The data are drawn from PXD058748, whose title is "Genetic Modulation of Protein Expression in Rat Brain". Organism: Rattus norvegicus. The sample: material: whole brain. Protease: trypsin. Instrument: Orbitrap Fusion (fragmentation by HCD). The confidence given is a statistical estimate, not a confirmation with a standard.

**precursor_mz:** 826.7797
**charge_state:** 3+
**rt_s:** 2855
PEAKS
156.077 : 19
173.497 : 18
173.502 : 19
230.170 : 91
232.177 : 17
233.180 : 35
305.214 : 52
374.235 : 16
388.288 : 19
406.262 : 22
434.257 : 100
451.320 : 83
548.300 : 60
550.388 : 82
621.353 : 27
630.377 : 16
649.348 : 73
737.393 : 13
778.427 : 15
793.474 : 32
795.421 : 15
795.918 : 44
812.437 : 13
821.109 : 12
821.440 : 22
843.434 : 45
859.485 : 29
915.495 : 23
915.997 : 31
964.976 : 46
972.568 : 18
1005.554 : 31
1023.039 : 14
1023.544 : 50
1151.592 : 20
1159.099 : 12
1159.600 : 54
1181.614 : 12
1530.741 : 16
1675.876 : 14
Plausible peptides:
- [TMTpro]-ENTPLLNC[Carbamidomethyl]ARPDQDVK[TMTpro] (high)
Molecular formula: C93[13C]14H178N26[15N]4O34S
Calculated monoisotopic mass: 2477.3194 Da
Precursor error: -0.8 ppm
From protein: Ephrin-B2 (Efnb2, A6IWT6)
Position in protein: 97-112
Precursor neutral mass: 2477.317 Da
Stretches of unproven order: P4-L5, N7-R10, P11-D12, Q13-D14
Explained peaks: 305.214 intact tag, 406.262 a1, 434.257 b1, 451.320 y1, 548.300 b2, 550.388 y2, 621.353 a3, 649.348 b3, 737.393 b10++, 793.474 y4, 821.109 parent-NH3+++, 821.440 parent-NH3+++ isotope, 843.434 b12++, 859.485 b5, 915.495 y13++, 915.997 y13++ isotope, 964.976 b14++, 972.568 b6, 1005.554 y6, 1023.039 y15++